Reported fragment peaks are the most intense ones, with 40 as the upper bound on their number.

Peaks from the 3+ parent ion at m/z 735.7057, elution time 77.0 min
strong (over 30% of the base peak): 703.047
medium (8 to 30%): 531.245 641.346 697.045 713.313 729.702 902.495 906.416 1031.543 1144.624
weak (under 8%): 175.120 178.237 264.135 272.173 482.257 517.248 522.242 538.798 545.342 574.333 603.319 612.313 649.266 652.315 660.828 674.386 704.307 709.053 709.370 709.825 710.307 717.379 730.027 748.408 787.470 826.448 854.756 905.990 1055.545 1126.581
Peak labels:
* 175.120 = y1
* 482.257 = b9-H3PO4^2
* 522.242 = b9-H2O^2
* 531.245 = b9^2
* 538.798 = b10-H3PO4^2
* 545.342 = y5
* 603.319 = b11-H3PO4^2
* 612.313 = b6-H3PO4
* 641.346 = y11^2
* 652.315 = b11^2
* 660.828 = b12-H3PO4^2
* 674.386 = y6
* 703.047 = prec-H3PO4^3
* 709.825 = b12^2
* 717.379 = b13-H3PO4^2
* 729.702 = prec-H2O^3
* 730.027 = prec-NH3^3
* 748.408 = y13^2
* 787.470 = y7
* 826.448 = b8-H3PO4
* 902.495 = y8
* 905.990 = y16^2
* 906.416 = b8-H2O
* 1031.543 = y9
* 1144.624 = y10
Call: RAS[Phospho]LSDLTHLEDIEGLTVR
Estimated confidence: leaning
Alternative assignments: RASLS[Phospho]DLTHLEDIEGLTVR (doubtful)
Positional isomers that this scan does not fully resolve.
Source protein: E3 ubiquitin-protein ligase rififylin (Rffl, Q6ZQM0); Taxon: Mus musculus; Precursor neutral mass: 2204.095 Da

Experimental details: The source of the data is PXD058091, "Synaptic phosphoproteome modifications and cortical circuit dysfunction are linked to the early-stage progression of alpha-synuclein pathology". Source organism: Mus musculus. Experimental condition: strain: C57; material: sensorimotor cortex homogenate; treatment: alpha-synuclein preformed fibrils; time: 3 months post-injection; extract: phosphopeptide enrichment (PolyMAC). Protease used: trypsin. Instrument: Orbitrap Fusion Lumos (fragmentation by HCD).